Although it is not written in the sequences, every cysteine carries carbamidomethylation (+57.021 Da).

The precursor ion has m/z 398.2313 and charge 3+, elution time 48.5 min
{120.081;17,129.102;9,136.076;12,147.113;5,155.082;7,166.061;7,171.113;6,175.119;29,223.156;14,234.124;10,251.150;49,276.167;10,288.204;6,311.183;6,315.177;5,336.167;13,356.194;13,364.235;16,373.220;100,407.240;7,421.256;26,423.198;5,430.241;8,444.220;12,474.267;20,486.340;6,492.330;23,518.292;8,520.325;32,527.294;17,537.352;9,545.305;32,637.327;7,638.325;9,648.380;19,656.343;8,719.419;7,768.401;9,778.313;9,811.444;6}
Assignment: LHIGVQATPTR 99%
Mods: none
Elemental formula: C52H89N17O15
Monoisotopic mass: 1191.6724 Da
Share of listed intensity explained: 71%
Protein: Cilia- and flagella-associated protein 206 (g.25793, A0A1B6G3D0)
Peaks accounted for:
mz,ion
171.113,IG internal
175.119,y1+
223.156,a2+
251.150,b2+
276.167,y2+
356.194,y3-NH3+
364.235,b3+
373.220,y3+
407.240,HIGV internal
421.256,b4+
474.267,y4+
492.330,a5+
520.325,b5+
527.294,y5-H2O+
545.305,y5+
648.380,b6+
656.343,y6-NH3+
719.419,b7+
811.444,y8-H2O+

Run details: The sample: organism: Cuerna striata; material: spermatostyles (pooled from several males); extract: SDS-PAGE gel slice, in-gel tryptic digest; fraction: gel slice 2. Protease for the digest: trypsin. Instrument: Orbitrap Fusion Lumos.